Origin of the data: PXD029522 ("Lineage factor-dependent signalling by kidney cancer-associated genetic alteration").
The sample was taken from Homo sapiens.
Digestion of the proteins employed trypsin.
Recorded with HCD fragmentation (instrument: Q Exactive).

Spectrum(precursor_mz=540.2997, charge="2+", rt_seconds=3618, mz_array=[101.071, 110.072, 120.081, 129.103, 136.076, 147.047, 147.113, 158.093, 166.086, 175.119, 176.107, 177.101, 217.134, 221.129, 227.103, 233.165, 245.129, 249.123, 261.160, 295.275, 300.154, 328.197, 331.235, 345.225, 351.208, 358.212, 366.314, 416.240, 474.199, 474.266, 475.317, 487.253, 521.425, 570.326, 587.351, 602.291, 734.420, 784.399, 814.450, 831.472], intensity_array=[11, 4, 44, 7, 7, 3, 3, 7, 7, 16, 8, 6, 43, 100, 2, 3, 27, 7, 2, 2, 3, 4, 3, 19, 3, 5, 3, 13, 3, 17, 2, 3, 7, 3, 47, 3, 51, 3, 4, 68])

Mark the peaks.
175.119: y1 +R
345.225: y3 +GL
474.266: y4 +E
587.351: y5 +L
734.420: y6 +F
831.472: y7 +P
416.240: y7^2+
249.123: b2 +TF
158.093: y1-17
328.197: y3-17
570.326: y5-17
814.450: y7-17
221.129: a2
217.134: int FP-28
233.165: int FL-28
245.129: int FP
261.160: int FL
300.154: int LEG
358.212: int PFL
487.253: int PFLE
120.081: Imm-F

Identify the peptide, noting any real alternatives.
TFPFLEGLR
Posterior probability: 0.99